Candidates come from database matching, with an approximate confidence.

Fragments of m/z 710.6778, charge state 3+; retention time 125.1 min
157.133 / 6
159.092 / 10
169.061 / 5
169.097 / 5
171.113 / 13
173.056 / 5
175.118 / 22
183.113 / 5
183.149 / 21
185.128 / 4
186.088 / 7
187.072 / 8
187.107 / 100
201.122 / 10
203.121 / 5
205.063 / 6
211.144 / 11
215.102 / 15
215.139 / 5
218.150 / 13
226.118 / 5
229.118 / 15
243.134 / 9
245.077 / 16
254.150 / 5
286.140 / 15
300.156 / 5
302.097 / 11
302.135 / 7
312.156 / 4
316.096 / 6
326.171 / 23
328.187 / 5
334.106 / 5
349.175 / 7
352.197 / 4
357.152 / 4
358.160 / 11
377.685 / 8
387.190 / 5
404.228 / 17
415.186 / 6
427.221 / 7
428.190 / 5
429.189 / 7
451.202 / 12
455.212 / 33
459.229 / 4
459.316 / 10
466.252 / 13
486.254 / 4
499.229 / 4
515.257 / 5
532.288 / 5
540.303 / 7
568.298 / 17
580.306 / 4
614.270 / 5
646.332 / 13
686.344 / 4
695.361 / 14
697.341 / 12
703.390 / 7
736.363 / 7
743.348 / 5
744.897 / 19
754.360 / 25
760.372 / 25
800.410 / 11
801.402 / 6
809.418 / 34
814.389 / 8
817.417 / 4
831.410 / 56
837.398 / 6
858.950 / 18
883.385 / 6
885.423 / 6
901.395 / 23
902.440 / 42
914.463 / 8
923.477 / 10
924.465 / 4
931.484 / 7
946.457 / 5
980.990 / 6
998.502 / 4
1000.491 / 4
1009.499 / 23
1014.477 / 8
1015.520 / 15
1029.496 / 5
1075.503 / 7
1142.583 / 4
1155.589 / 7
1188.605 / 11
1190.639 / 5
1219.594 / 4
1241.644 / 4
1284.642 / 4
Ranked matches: {"DVPLDEIEGM[+15.9949]LAANNQWAK": 0.99}
Modified residues: oxidation on M10
Calculated monoisotopic mass: 2129.0099 Da
Intensity explained: 45%
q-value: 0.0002
Protein: Aspartate-semialdehyde dehydrogenase (asd, Q1LKH8)
Position in protein: 294-312
Precursor neutral mass: 2129.012 Da
Order taken from the database: D1-V2, L4-E8, G9-M10, A18-K19
Labelled peaks:
159.092	Imm-W
187.107	a2+
201.122	y2-NH3+
215.102	b2+
218.150	y2+
300.156	IEG internal
312.156	b3+
316.096	EGM[+15.9949]-H2O internal
326.171	PLD internal
334.106	EGM[+15.9949] internal
357.152	NNQ internal
358.160	LDE internal
404.228	y3+
428.190	ANNQ internal
429.189	NQW internal
455.212	PLDE internal
515.257	y4-NH3+
532.288	y4+
568.298	PLDEI internal
646.332	y5+
697.341	PLDEIE internal
743.348	y6-NH3+
760.372	y6+
814.389	y7-NH3+
831.410	y7+
885.423	y8-NH3+
902.440	y8+
998.502	y9-NH3+
1015.520	y9+
1155.589	y11-CH4SO+
1219.594	y11+

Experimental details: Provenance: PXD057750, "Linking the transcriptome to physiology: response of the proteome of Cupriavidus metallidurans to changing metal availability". organism=Cupriavidus metallidurans CH34. Conditions of this sample: medium: Tris-buffered mineral salt medium with sodium gluconate. The peptides result from digestion with trypsin. Peptides were fragmented with HCD and the spectra were recorded on Orbitrap Exploris 480.